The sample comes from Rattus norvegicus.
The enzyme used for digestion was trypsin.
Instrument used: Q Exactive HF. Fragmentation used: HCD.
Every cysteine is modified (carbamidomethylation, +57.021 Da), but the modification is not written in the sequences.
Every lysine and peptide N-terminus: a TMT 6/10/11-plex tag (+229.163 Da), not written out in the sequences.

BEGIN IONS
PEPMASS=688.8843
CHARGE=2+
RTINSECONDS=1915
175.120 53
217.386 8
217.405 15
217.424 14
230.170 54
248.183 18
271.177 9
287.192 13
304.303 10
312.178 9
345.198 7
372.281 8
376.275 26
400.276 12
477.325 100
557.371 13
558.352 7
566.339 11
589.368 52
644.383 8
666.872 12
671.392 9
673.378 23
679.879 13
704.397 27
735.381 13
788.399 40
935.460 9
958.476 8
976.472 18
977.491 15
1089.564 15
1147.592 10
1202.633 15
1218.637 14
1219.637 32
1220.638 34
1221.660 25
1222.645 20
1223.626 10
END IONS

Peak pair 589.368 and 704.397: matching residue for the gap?
The spacing comes out at 115.029. That corresponds to aspartate (D), residue mass 115.027.

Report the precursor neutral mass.
Computed: 1375.754 Da. Method: (m/z − 1.00728) × 2.

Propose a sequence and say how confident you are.
  GLGTDDSTLIR - near certain

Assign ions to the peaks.
y1 (175.120) | whole tag (230.170) | y2-NH3 (271.177) | b1 (287.192) | a2 (372.281) | b2 (400.276) | b4 (558.352) | y5 (589.368) | b5 (673.378) | prec-H2O++ (679.879) | y6 (704.397) | b6 (788.399) | b8-H2O (958.476) | b8 (976.472) | y9 (977.491) | b9 (1089.564) | b10 (1202.633)

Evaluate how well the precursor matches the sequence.
Using the theoretical m/z of 688.8828, one obtains an error of +2.2 ppm.

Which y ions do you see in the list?
y1, y5, y6 and y9.

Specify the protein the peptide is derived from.
Annexin A4 (Anxa4, P55260), residues 260 to 270.

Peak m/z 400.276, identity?
m/z 400.276 is b2: the first 2 residues (GL), charge 1+.